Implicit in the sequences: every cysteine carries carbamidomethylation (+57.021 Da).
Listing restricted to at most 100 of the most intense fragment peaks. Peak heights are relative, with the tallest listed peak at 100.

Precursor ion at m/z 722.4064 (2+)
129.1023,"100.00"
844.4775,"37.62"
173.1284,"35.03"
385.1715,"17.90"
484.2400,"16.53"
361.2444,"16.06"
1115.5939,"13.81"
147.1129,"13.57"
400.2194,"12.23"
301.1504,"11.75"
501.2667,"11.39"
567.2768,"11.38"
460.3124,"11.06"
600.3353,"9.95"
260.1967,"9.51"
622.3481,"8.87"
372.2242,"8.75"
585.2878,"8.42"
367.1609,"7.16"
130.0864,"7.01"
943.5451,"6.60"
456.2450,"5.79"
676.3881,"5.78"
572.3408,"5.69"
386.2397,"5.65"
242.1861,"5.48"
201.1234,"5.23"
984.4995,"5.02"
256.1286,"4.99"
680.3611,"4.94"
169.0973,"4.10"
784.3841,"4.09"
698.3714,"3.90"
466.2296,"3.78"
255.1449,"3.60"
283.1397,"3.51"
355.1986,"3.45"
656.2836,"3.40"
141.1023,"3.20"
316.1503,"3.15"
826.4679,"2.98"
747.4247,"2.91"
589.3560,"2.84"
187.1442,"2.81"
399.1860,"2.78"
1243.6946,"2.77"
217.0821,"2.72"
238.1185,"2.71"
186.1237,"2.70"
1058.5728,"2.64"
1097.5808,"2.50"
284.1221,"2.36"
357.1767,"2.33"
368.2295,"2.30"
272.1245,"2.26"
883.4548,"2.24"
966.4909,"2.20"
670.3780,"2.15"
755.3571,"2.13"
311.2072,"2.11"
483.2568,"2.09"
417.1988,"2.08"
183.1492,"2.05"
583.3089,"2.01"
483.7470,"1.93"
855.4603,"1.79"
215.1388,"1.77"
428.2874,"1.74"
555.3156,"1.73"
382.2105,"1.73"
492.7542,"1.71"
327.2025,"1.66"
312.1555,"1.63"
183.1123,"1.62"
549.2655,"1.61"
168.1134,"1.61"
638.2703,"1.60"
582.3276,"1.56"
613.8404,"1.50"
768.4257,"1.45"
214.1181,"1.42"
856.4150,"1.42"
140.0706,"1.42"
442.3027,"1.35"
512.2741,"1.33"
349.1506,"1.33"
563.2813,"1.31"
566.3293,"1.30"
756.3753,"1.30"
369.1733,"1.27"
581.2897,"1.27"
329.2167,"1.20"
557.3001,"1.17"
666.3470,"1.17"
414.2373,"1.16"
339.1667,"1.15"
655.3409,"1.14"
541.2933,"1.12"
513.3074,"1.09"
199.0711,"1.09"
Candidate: SLKGDVPASEVTLK (prob. 0.99)
PTMs: none
Monoisotopic mass: 1442.7981 Da
Mass error: +0.1 ppm
Intensity explained: 82%
Bond coverage: 12 of 13
Observed mass: 1442.798 Da
Residues the ladder does not order: S1-L2
Marked peaks: 129.1023 -> y1-18, 130.0864 -> y1-17, 141.1023 -> internal PA-28, 147.1129 -> y1, 169.0973 -> internal PA, 173.1284 -> a2, 183.1123 -> b2-18, 186.1237 -> internal KG, 187.1442 -> internal TL-28, 199.0711 -> internal SE-18, 201.1234 -> b2, 215.1388 -> internal TL, 217.0821 -> internal SE, 238.1185 -> internal PAS-18, 242.1861 -> y2-18, 256.1286 -> internal PAS, 260.1967 -> y2, 272.1245 -> internal GDV, 301.1504 -> internal KGD, 311.2072 -> b3-18, 312.1555 -> internal DVP, 316.1503 -> internal SEV, 329.2167 -> b3, 355.1986 -> internal VPAS, 361.2444 -> y3, 368.2295 -> b4-18, 385.1715 -> internal PASE, 386.2397 -> b4, 400.2194 -> internal KGDV, 414.2373 -> internal LKGD, 417.1988 -> internal SEVT, 442.3027 -> y4-18, 460.3124 -> y4, 483.2568 -> b5-18, 483.7470 -> b10-18^2, 484.2400 -> b5-17, 492.7542 -> b10^2, 501.2667 -> b5, 572.3408 -> a6, 582.3276 -> b6-18, 583.3089 -> b6-17, 585.2878 -> internal PASEVT, 589.3560 -> y5, 600.3353 -> b6, 613.8404 -> y12-17^2, 622.3481 -> y12^2, 670.3780 -> y13-17^2, 676.3881 -> y6, 680.3611 -> b7-17, 747.4247 -> y7, 768.4257 -> b8, 826.4679 -> y8-18, 844.4775 -> y8, 855.4603 -> b9, 943.5451 -> y9, 966.4909 -> b10-18, 984.4995 -> b10, 1058.5728 -> y10, 1097.5808 -> y11-18, 1115.5939 -> y11, 1243.6946 -> y12

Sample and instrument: Recorded for this sample: run type: standard. For these spectra the fragmentation method was HCD. Sample: chemically synthesised peptides.